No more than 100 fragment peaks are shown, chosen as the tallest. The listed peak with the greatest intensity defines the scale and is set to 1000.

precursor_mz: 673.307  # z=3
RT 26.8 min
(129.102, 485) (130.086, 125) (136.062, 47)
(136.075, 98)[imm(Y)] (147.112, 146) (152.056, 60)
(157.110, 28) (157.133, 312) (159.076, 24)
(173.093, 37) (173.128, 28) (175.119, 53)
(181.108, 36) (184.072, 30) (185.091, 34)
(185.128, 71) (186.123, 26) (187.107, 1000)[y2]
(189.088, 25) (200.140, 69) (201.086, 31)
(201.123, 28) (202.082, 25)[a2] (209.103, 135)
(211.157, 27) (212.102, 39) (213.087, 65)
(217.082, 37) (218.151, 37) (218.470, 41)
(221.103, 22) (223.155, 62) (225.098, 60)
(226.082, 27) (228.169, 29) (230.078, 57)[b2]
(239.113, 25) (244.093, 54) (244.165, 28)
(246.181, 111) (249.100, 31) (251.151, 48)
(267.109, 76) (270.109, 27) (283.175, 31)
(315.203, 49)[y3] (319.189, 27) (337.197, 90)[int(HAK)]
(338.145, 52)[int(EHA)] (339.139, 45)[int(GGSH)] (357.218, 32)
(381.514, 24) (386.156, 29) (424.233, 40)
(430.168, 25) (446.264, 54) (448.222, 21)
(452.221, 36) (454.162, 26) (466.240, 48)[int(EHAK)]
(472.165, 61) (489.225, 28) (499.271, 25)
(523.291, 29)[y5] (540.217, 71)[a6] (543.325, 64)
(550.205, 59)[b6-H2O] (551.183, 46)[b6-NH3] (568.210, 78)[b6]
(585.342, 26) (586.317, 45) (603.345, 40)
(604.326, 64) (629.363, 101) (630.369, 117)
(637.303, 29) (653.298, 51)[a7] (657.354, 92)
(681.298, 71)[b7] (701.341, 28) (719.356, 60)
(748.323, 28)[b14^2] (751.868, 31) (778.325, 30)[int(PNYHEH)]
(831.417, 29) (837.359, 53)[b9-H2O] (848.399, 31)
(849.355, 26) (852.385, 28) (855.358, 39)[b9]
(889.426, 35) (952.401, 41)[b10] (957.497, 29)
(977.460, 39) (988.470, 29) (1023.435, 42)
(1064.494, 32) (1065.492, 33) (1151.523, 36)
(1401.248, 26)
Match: NDGGSHISSPNYHEHAKPA
Posterior probability: 0.75

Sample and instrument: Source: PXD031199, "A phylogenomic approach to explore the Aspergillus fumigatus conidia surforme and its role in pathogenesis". Experimental condition: material: conidial surface peptides (trypsin shaving); medium: potato dextrose agar. Protein cleavage by trypsin. MS/MS acquired on Q Exactive HF.